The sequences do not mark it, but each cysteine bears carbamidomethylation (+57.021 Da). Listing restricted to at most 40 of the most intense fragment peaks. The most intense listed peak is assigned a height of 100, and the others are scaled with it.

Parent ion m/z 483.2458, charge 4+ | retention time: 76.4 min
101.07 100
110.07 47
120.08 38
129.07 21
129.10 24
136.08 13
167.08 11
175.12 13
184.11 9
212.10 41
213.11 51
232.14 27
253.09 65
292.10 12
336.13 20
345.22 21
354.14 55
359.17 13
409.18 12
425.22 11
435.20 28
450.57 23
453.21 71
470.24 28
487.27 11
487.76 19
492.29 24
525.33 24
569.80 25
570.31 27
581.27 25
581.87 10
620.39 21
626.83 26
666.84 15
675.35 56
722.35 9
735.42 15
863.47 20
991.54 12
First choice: HDTVQPNFQQDKFLGR (confidence 99%)
Theoretical neutral mass: 1928.9493 Da
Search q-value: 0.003
From protein: Prostaglandin-H2 D-isomerase (Ptgds, O09114)
Protein's organism: Mus musculus
Specificity: one end was not made by the enzyme
Peaks accounted for:
  101.07 immonium Q
  110.07 immonium H
  120.08 immonium F
  175.12 y1
  184.11 internal PN-CO
  212.10 internal PN
  232.14 y2
  253.09 b2
  336.13 b3-H2O
  345.22 y3
  354.14 b3
  359.17 internal PNF
  425.22 a4
  435.20 b4-H2O
  450.57 y11³⁺
  453.21 b4
  487.76 y8-NH3²⁺
  492.29 y4
  569.80 y9²⁺
  570.31 y9²⁺ isotope
  581.27 b5
  620.39 y5
  626.83 y10²⁺
  666.84 y11-NH3²⁺
  675.35 y11²⁺
  735.42 y6
  863.47 y7
  991.54 y8

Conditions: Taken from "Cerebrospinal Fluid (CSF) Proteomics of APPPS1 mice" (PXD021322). The sample originates from Mus musculus. The sample: material: cerebrospinal fluid; time: adult. Digestion enzyme: trypsin. Data were collected with HCD fragmentation on Q Exactive.